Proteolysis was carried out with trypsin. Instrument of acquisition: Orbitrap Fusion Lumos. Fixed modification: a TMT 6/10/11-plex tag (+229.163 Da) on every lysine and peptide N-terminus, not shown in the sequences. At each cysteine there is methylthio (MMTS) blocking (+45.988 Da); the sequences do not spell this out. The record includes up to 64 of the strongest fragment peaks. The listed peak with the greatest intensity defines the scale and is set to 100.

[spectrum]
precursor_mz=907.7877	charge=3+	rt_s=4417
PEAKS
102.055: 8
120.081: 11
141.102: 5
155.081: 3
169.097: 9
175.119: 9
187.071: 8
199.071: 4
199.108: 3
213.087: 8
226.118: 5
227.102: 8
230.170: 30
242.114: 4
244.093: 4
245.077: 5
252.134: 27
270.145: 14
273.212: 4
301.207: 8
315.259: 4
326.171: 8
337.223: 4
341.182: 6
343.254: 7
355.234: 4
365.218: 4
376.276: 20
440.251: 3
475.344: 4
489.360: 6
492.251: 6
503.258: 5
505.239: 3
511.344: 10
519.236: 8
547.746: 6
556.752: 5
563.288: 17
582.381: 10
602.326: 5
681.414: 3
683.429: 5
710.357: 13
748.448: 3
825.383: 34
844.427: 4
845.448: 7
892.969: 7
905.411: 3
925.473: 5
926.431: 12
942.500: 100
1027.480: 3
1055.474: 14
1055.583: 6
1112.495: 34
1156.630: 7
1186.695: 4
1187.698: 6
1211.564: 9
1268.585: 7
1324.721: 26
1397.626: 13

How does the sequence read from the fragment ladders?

Converting the precursor at m/z 907.7877 (3+) to neutral mass gives 2720.341 Da.

y series from the C-terminal end, starting value H2O + H+ (19.018):
y1 175.119: +156.101 = R
y? 503.258: +328.139 = a gap of unknown composition
y? 602.326: +99.068 = V
y? 845.448: +243.122 = a gap, perhaps R + S
y? 942.500: +97.052 = P
y? 1055.583: +113.083 = L/I
y? 1156.630: +101.047 = T
y? 1324.721: +168.091 = a gap, perhaps A + P
From the last y ion up to MH+: 1396.63 = a gap of unknown composition

Here is the b series, read from the N-terminus and starting from a proton (1.007):
b1 343.254: +342.247 = L/I with the terminal +229.16
b2 492.251: +148.997 = C(+45.99)
b3 563.288: +71.037 = A
b4 710.357: +147.069 = F
b5 825.383: +115.026 = maybe D
b6 926.431: +101.048 = T
b7 1055.474: +129.043 = E
b8 1112.495: +57.021 = G
b9 1211.564: +99.069 = V
b10 1268.585: +57.021 = G
b11 1397.626: +129.041 = E

What the steps support is LCAF<115.026>TEGVGE<168.091>TLP<243.122>V<328.139>R; they leave the rest open. L = Leu or Ile.

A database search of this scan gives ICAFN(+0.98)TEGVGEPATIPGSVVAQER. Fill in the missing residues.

115.026: N(+0.98), 115.027 by calculation
168.091: PA, 168.090 by calculation
243.122: GSV, 243.122 by calculation
328.139: AQE, 328.138 by calculation
The peptide's calculated mass is 2720.335 Da.

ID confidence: very strong
Identified fragments:
y9	942.50
b5	825.38
b8	1112.50
whole tag	230.17
y4 2+	252.13
y13	1324.72
b3	563.29
internal-PAT	270.15
b7	1055.47
b4	710.36
b11	1397.63
b6	926.43
imm. F	120.08
b9	1211.56
internal-PA	169.10
y1	175.12
internal-EG	187.07
internal-EP	227.10
imm. E	102.06
y11	1156.63
y8	845.45
b10	1268.59
b1	343.25
y10	1055.58
internal-PGSV	341.18
b2	492.25
y4	503.26
internal-PA-CO	141.10
y5	602.33
y9-NH3	925.47
a1	315.26
internal-PGS	242.11
a7	1027.48
internal-EP-CO	199.11
internal-PG	155.08
internal-PGSVV	440.25